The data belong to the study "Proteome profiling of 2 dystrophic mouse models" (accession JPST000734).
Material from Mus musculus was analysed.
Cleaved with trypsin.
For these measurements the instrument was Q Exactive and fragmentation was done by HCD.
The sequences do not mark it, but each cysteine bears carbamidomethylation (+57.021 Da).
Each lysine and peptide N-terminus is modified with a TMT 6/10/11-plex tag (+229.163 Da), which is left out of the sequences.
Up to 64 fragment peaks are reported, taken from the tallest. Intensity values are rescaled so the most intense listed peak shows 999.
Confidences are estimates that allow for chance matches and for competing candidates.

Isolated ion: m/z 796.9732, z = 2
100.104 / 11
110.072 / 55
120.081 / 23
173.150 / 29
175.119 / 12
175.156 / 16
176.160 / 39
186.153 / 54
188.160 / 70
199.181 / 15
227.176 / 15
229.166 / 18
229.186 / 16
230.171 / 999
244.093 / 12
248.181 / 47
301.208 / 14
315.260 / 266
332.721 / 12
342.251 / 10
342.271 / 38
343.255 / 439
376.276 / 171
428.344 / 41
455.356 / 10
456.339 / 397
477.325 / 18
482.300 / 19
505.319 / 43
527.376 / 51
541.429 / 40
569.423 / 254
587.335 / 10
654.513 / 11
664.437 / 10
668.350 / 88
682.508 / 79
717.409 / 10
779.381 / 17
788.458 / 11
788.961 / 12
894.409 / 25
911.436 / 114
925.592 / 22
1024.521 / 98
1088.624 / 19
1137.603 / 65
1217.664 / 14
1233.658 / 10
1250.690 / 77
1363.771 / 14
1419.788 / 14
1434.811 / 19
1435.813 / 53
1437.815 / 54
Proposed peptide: ILLLNEM(+31.99)EK
Confidence: 0.90
Mods: dioxidation on M7
Calculated mass: 1591.9261 Da
Bonds covered: 7 of 8
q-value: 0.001
Protein match: Glycogen debranching enzyme (Agl, F8VPN4)
Neutral mass: 1591.932 Da
Order not fixed by the main ion series: N5-E6
Peak annotations: int LL-CO at 199.181, int LL at 227.176, whole tag at 230.171, int NE at 244.093, a1 at 315.260, b1 at 343.255, y1 at 376.276, a2 at 428.344, b2 at 456.339, y2 at 505.319, a3 at 541.429, b3 at 569.423, a4 at 654.513, y3 at 668.350, b4 at 682.508, y4-H2O at 779.381, precursor-NH3(2+) at 788.458, precursor-NH3(2+)+i at 788.961, y5-NH3 at 894.409, y5 at 911.436, b6 at 925.592, y6 at 1024.521, b7 at 1088.624, y7 at 1137.603, b8 at 1217.664, y8-NH3 at 1233.658, y8 at 1250.690